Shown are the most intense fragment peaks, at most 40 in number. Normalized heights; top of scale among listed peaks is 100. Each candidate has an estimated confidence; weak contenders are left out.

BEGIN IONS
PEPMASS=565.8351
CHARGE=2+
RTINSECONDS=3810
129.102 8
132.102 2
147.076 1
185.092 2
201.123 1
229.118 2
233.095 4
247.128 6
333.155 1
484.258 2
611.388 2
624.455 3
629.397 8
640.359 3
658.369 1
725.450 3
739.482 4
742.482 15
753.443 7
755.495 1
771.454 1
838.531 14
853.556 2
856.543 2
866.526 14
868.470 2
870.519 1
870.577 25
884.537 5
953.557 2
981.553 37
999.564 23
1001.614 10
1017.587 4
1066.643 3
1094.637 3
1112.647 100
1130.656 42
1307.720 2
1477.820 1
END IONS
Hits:
1) EMKLRLLDL (prob. 99%)
Mods: none
Formula: C50H91N13O14S
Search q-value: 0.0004
Protein match: Engulfment and cell motility protein 2 (ELMO2, Q96JJ3)
Protein's organism: Homo sapiens
Measured neutral mass: 1129.656 Da
Order not fixed by the main ion series: none
Ions assigned: 132.10 [y1] | 229.12 [y2-H2O] | 233.10 [a2] | 247.13 [y2] | 484.26 [b4-H2O] | 611.39 [y5-H2O] | 629.40 [y5] | 640.36 [b5-H2O] | 658.37 [b5] | 725.45 [y6-NH3] | 742.48 [y6] | 753.44 [b6-H2O] | 771.45 [b6] | 853.56 [y7-NH3] | 856.54 [a7] | 866.53 [b7-H2O] | 870.58 [y7] | 884.54 [b7] | 981.55 [b8-H2O] | 999.56 [b8] | 1001.61 [y8] | 1130.66 [precursor]

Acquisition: Source species: Homo sapiens. Sample conditions: strain: C8166; material: T cell line cells; treatment: uninfected; extract: HLA class I-bound peptides (W6/32 immunoprecipitation). The experiment did not involve protease digestion of the sample. Acquisition was done on Orbitrap Fusion Lumos.